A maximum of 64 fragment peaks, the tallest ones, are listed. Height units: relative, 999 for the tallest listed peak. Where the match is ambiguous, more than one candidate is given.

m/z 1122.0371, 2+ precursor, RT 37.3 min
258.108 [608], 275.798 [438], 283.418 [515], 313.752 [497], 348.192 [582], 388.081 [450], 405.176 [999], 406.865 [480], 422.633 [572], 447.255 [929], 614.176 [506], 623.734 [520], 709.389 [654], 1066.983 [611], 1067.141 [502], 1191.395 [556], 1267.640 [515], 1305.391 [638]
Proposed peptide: QEFPTTAAMASDGNIYVVNSK
P(correct): 0.90
Modifications: none; Molecular formula: C97H151N25O34S; Precursor error: +0.9 ppm; Backbone bonds with an ion: 5 of 20; Residues the ladder does not order: Q1-E2, P4-I15, Y16-V17, N19-K21
Fragment assignments: b3+ at 405.18; y4+ at 447.26; y6+ at 709.39; b2+ at 258.11; y3+ at 348.19

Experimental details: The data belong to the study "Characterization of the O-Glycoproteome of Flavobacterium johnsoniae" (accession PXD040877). The sample was prepared from Flavobacterium johnsoniae UW101. Sample details: strain: UW101; extract: SDS-PAGE gel bands, trypsin digest. The protein sample was treated with trypsin for digestion. The spectra were recorded on Orbitrap Fusion Lumos.